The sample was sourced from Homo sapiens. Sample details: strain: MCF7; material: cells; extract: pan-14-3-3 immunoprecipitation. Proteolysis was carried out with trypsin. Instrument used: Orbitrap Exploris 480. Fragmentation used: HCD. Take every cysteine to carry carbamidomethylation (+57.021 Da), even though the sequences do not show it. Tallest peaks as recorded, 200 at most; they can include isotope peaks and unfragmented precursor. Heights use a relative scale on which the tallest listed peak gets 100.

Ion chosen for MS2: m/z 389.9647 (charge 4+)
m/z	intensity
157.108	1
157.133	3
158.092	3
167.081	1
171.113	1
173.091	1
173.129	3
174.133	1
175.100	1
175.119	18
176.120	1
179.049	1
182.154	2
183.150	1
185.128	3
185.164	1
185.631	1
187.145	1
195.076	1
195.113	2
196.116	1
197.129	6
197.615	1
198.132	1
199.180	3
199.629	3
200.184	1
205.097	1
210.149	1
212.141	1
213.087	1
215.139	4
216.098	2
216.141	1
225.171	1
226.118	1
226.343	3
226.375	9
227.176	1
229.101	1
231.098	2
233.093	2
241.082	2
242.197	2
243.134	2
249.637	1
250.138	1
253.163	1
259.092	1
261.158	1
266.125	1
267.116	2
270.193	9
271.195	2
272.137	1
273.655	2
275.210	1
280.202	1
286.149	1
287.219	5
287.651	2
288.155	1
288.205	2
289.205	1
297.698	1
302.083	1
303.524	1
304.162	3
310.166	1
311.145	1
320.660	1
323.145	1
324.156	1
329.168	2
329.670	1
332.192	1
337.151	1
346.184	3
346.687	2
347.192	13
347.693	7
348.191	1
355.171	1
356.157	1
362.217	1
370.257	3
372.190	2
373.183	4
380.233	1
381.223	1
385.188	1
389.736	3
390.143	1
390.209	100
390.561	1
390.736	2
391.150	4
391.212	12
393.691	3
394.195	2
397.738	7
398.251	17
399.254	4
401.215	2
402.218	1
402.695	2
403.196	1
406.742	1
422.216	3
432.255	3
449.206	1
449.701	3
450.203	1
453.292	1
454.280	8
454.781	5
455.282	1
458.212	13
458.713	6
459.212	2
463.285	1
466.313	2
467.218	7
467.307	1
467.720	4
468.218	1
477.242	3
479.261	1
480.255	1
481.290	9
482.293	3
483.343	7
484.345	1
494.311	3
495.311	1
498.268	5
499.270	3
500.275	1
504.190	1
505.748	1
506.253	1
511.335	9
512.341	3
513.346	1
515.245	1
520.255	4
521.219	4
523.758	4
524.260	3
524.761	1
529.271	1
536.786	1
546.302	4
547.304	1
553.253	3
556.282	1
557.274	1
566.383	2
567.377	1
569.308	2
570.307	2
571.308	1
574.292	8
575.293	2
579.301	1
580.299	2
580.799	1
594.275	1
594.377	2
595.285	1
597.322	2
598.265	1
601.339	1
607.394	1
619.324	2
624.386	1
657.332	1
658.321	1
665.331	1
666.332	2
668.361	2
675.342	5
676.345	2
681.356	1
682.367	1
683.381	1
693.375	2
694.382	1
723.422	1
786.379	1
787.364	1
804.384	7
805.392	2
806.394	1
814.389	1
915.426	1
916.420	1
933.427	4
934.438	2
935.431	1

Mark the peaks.
y1+ +R = 175.119 | y2+ +E = 304.162 | y3+ +K = 432.255 | y4+ +N = 546.302 | y4++ = 273.655 | y5+ +E = 675.342 | y6+ +E = 804.384 | y6++ = 402.695 | y7+ +E = 933.427 | y7++ = 467.218 | y8++ +L = 523.758 | y9++ +L = 580.299 | b2+ +RL = 270.193 | b3+ +Q = 398.251 | b3++ = 199.629 | b4+ +L = 511.335 | y1-H2O+ = 157.108 | y1-NH3+ = 158.092 | y2-H2O+ = 286.149 | y4-NH3+ = 529.271 | y5-H2O+ = 657.332 | y5-NH3+ = 658.321 | y5-H2O++ = 329.168 | y6-H2O+ = 786.379 | y6-NH3+ = 787.364 | y6-H2O++ = 393.691 | y7-H2O++ = 458.212 | y8-NH3++ = 515.245 | b2-NH3+ = 253.163 | b3-NH3+ = 381.223 | b4-NH3+ = 494.311 | b5-NH3+ = 607.394 | a2+ = 242.197 | a3+ = 370.257 | a4+ = 483.343 | int. ENK = 372.190 | b2+ 13C = 271.195 | y5-H2O++ 13C = 329.670 | y6-H2O++ 13C = 394.195 | b3+ 13C = 399.254 | y6++ 13C = 403.196 | y7-H2O++ 13C = 458.713 | y7-H2O++ 13C2 = 459.212 | y7++ 13C = 467.720 | y7++ 13C2 = 468.218 | a4+ 13C = 484.345 | b4-NH3+ 13C = 495.311 | b4+ 13C = 512.341 | b4+ 13C2 = 513.346 | y8++ 13C = 524.260 | y8++ 13C2 = 524.761 | y4+ 13C = 547.304 | y9++ 13C = 580.799 | y5+ 13C = 676.345 | y6+ 13C = 805.392 | y6+ 13C2 = 806.394 | y7+ 13C = 934.438

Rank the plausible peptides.
  RLQLLEEENKER 0.99

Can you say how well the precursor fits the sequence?
The calculated m/z comes out at 389.9652, for an error of -1.4 ppm.